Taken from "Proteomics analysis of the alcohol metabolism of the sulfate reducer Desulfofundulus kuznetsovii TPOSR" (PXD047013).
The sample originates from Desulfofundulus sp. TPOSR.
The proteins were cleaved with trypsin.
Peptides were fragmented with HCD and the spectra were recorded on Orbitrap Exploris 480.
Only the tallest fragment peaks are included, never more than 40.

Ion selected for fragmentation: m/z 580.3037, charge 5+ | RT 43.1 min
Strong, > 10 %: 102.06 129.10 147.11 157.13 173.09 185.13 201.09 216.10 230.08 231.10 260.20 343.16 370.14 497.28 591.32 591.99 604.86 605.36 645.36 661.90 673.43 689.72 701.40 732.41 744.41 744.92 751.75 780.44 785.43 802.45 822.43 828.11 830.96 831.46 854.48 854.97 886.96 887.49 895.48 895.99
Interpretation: TNAEETWKMVEQELPKYFKVGEIK
How sure: 0.90
Mods: none; Formula: C132H205N31O40S; Calculated mass: 2896.4681 Da; Precursor error: +4.8 ppm; Explained intensity: 37%; Backbone bonds with an ion: 7 of 23; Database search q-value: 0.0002; Precursor neutral mass: 2896.482 Da
Fragment matches:
147.11  y1
260.20  y2
673.43  y6
604.86  y10^2
854.48  y14^2
828.11  y20^3
216.10  b2
129.10  y1-H2O
895.48  y15-NH3^2
102.06  E immonium
605.36  y10^2 M+1
895.99  y15-NH3^2 M+1